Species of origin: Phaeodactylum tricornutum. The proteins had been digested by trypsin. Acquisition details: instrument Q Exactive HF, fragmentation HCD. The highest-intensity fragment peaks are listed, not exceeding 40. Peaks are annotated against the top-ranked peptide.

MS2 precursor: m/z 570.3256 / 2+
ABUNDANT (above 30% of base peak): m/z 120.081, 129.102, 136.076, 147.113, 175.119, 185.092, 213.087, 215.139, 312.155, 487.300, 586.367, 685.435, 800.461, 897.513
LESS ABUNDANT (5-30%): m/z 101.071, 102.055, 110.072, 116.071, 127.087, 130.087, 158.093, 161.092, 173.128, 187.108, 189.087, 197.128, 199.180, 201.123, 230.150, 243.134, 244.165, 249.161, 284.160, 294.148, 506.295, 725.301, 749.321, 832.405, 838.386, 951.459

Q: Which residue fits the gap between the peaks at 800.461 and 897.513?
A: The step is 97.052; proline (P) has residue mass 97.053 and matches it.

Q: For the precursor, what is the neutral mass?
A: Neutral mass = 2 × (m/z − 1.00728) = 1138.637 Da.

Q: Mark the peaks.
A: y5 = 586.367, a2 = 215.139, y8 = 897.513, y1 = 175.119, y7 = 800.461, y6 = 685.435, y4 = 487.300, PDV internal = 312.155, Imm-E = 102.055, b2 = 243.134, Imm-Q = 101.071, y1-NH3 = 158.093

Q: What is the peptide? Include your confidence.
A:
#1 LEPDVVAQLR, 99%

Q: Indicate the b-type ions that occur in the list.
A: b2.

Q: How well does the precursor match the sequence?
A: We calculate m/z 570.3246, so the error is +1.8 ppm.